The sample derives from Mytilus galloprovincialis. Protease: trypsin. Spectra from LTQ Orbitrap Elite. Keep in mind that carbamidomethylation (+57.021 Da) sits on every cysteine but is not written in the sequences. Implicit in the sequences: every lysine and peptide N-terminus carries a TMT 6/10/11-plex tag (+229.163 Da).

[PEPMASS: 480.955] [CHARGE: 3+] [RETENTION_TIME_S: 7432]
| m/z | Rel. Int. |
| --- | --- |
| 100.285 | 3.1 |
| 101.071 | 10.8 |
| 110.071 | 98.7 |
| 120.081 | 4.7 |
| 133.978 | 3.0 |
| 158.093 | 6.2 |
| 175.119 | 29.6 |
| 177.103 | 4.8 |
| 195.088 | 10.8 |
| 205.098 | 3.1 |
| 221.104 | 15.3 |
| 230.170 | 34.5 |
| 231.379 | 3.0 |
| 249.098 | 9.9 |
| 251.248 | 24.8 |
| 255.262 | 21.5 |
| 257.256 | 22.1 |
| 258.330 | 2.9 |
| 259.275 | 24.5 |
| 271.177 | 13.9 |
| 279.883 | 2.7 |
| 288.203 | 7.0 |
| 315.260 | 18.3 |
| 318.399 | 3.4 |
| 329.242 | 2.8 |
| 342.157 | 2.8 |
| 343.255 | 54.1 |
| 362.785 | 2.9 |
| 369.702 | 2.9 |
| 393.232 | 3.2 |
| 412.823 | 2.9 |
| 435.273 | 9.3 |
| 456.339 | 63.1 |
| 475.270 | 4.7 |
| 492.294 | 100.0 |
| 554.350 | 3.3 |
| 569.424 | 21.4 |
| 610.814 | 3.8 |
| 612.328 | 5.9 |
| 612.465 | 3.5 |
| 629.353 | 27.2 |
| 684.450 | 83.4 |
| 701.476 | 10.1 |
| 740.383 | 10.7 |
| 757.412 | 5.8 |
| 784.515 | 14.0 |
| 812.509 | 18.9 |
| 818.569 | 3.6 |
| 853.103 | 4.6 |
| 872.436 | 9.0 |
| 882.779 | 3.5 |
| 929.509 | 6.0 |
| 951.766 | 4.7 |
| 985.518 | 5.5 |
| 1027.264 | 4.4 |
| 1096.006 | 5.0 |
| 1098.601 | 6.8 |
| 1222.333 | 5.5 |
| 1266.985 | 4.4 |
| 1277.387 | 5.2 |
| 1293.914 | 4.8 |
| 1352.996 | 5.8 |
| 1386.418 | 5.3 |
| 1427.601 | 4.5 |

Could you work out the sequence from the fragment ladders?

For precursor m/z 480.955 and charge 3+: neutral mass 1439.843 Da.

y series | from C-terminus | start H2O + H+ (19.018):
y1 175.119: +156.101 = R
y2 288.203: +113.084 = L/I
y3 435.273: +147.070 = F
y4 492.294: +57.021 = G
y5 629.353: +137.059 = H
y6 757.412: +128.059 = Q
y7 872.436: +115.024 = D
y8 985.518: +113.082 = L/I
y9 1098.601: +113.083 = L/I
Step from the final y ion to the whole peptide (MH+): 342.25 = L/I with the terminal +229.16

Start at 1.007 (a proton) and follow the b series from the N-terminus:
b1 343.255: +342.248 = L/I with the terminal +229.16
b2 456.339: +113.084 = L/I
b3 569.424: +113.085 = L/I
b4 684.450: +115.026 = D
b5 812.509: +128.059 = Q

The peptide assignment is ILLDQHGFIR, for which the calculated mass is 1439.845 Da. The masses do not tell L from I, so that choice is not read from the ladders.

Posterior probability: 0.99
Fragment matches: y4 (492.294); imm. H (110.071); b4 (684.450); b2 (456.339); b1 (343.255); tag ion (230.170); y1 (175.119); y5 (629.353); b3 (569.424); b5 (812.509); a1 (315.260); a5 (784.515); y2-NH3 (271.177); int(HG) (195.088); imm. Q (101.071); y6-NH3 (740.383); y3 (435.273); y7 (872.436); y2 (288.203); y9 (1098.601); y1-NH3 (158.093); y5-NH3 (612.328); y6 (757.412); y8 (985.518); int(GF-CO) (177.103); imm. F (120.081); y4-NH3 (475.270); int(GF) (205.098); int(HGF) (342.157)